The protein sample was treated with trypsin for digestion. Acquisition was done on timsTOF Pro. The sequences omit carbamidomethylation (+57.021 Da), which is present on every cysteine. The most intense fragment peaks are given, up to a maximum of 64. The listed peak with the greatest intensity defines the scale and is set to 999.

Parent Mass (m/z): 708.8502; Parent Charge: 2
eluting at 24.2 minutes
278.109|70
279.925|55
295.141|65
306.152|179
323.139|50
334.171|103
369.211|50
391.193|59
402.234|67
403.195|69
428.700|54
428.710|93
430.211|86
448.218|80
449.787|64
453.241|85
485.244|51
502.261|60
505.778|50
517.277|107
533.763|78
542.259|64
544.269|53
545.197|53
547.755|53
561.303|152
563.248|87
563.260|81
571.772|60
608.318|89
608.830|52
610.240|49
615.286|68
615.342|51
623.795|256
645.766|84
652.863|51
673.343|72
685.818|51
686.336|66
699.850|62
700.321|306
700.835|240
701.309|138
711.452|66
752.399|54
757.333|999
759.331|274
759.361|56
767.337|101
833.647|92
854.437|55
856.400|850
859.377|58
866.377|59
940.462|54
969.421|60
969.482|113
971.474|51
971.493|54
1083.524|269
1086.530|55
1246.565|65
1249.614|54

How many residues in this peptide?
Residue count: 12.

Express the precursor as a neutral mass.
The calculation (m/z − 1.00728) × 2 returns 1415.686 Da.

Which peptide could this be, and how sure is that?
GLYNLVGHQEMR (0.99)

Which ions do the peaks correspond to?
m/z 278.109: int(YN)
m/z 306.152: y2
m/z 334.171: b3
m/z 391.193: int(LYN)
m/z 428.710: y7++
m/z 430.211: b4-H2O
m/z 448.218: b4
m/z 485.244: y8++
m/z 533.763: y9-NH3++
m/z 542.259: y9++
m/z 544.269: b5-NH3
m/z 547.755: b10-NH3++
m/z 561.303: b5
m/z 563.260: y4
m/z 615.286: y10-NH3++
m/z 623.795: y10++
m/z 699.850: precursor-H2O++
m/z 700.321: y5
m/z 757.333: y6
m/z 854.437: b8
m/z 856.400: y7
m/z 969.482: y8
m/z 1083.524: y9
m/z 1246.565: y10

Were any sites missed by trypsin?
Zero.